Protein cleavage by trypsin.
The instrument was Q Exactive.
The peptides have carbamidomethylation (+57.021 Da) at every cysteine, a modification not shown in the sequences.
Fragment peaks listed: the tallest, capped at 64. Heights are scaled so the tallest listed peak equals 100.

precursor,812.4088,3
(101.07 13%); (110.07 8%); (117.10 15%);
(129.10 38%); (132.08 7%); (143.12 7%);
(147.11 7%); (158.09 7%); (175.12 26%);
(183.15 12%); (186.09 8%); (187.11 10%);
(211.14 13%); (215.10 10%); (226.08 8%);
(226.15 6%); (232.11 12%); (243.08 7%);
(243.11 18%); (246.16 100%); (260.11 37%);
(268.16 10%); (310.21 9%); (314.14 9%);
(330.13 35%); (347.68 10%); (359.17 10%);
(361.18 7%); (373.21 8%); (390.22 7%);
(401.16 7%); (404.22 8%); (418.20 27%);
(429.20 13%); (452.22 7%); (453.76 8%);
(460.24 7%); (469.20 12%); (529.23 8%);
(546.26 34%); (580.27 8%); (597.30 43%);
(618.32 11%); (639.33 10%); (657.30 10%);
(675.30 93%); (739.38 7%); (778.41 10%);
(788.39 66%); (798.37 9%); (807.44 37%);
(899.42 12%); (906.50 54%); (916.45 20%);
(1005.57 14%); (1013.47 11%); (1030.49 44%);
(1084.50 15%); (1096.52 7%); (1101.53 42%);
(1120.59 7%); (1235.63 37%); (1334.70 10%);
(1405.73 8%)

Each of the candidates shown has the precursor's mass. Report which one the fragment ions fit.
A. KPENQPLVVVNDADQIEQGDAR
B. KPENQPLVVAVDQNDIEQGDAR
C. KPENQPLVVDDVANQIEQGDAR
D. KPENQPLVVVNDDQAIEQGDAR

Choose C, KPENQPLVVDDVANQIEQGDAR.

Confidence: firm
Fragment matches: 101.07 (imm Q), 158.09 (y1-NH3), 175.12 (y1), 183.15 (int(PL-CO)), 186.09 (int(AN)), 187.11 (int(VD-CO)), 211.14 (int(PL)), 215.10 (int(VD)), 226.15 (b2), 243.11 (int(NQ)), 246.16 (y2), 310.21 (int(PLV)), 314.14 (int(ANQ)), 330.13 (int(VDD)), 347.68 (b6^2+), 361.18 (y3), 404.22 (b7^2+), 418.20 (y4), 429.20 (int(VVDD)), 452.22 (b4-NH3), 453.76 (b8^2+), 529.23 (y5-NH3), 546.26 (y5), 580.27 (b5-NH3), 597.30 (b5), 618.32 (b11^2+), 639.33 (int(PLVVDD)), 657.30 (y6-H2O), 675.30 (y6), 788.39 (y7), 807.44 (b7), 899.42 (y8-NH3), 906.50 (b8), 916.45 (y8), 1005.57 (b9), 1013.47 (y9-NH3), 1030.49 (y9), 1084.50 (y10-NH3), 1096.52 (y20-H2O^2+), 1101.53 (y10), 1120.59 (b10), 1235.63 (b11), 1334.70 (b12), 1405.73 (b13)
Likely also present: VCVMASSEGGMDIEEVAAHSPEK, charge 3, m/z 811.69; its peaks: 147.11 (y1), 260.11 (b2), 359.17 (b3), 373.21 (y3), 460.24 (y4), 739.38 (y7)